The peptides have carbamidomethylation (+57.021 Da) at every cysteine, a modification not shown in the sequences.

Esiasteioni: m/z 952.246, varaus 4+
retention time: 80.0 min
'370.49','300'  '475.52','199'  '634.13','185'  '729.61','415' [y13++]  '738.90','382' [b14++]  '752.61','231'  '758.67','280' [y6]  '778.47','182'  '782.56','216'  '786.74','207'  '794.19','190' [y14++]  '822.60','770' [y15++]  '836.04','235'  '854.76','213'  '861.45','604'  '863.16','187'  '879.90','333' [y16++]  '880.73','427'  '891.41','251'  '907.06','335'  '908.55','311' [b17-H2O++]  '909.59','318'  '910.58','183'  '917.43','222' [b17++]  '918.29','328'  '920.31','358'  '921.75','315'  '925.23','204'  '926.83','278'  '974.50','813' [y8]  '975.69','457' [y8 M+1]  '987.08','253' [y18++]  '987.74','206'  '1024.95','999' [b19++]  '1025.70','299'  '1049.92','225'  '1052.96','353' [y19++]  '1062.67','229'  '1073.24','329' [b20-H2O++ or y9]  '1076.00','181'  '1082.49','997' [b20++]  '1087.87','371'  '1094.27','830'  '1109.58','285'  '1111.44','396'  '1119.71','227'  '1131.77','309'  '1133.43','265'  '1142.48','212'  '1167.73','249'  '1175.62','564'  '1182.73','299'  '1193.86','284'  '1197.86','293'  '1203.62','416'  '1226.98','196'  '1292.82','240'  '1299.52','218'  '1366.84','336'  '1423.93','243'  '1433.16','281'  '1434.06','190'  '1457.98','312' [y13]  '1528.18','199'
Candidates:
* AQQSLPELSNHASILIMLTDGEPTEGVTDRTQILK [probable]
Formula: C163H273N45O57S
Calculated monoisotopic mass: 3804.9568 Da
Cleavages seen: 9 of 34
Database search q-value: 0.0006
Residues whose order the peaks leave open: A1-I14, L18-T19, P23-V27, T28-D29, R30-K35

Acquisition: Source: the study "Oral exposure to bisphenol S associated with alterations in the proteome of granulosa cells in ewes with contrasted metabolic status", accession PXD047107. The sample comes from Ovis aries. Sample conditions: strain: Ile-de-France; material: granulosa cells from preovulatory follicles; fraction: gel band 1. enzyme=trypsin. MS used: LTQ Orbitrap Velos. The fragment scans are low resolution (about ±0.5 m/z).